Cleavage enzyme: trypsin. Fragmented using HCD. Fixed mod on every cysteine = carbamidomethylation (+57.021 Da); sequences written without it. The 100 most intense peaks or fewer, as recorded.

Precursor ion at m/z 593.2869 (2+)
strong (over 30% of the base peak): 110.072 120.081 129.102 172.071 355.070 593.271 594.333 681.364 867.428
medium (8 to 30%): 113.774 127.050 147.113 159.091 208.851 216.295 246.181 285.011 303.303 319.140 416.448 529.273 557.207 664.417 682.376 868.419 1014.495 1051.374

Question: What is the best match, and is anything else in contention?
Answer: {"GNFGESPNHVK": "very high"}

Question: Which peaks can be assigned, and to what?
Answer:
110.07  imm H
120.08  imm F
129.10  y1-H2O
147.11  y1
172.07  b2
246.18  y2
319.14  b3
681.36  y6
867.43  y8
1014.50  y9